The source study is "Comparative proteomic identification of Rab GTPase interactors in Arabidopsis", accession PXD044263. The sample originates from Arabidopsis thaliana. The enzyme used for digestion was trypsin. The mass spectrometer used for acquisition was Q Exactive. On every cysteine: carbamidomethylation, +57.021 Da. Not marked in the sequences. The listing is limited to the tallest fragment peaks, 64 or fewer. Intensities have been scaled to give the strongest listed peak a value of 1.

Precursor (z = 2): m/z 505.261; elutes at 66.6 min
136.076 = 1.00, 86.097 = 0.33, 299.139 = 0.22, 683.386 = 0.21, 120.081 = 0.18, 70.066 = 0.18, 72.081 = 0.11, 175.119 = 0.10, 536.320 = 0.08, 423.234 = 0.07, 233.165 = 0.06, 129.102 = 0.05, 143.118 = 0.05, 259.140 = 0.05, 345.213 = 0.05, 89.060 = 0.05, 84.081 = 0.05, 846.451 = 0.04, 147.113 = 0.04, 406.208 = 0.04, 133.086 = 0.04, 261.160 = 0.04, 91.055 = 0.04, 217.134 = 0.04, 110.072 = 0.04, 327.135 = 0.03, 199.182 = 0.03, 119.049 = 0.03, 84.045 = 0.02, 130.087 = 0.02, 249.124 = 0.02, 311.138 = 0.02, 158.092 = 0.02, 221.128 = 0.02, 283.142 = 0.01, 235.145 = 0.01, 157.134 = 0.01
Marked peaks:
ion	m/z
y1	175.119
y3	423.234
y4	536.320
y5	683.386
y6	846.451
b2	327.135
y1-NH3	158.092
y2-NH3	259.140
y3-NH3	406.208
a2	299.139
int. FT-CO	221.128
int. FI-CO	233.165
int. FT	249.124
int. FI	261.160
int. YF-CO	283.142
int. YF	311.138
imm. L/I	86.097
imm. F	120.081
imm. Y	136.076
Peptide call: YYFIFTR
P(correct): 99%
Modifications: none
Theoretical neutral mass: 1008.5069 Da
Matched intensity: 75%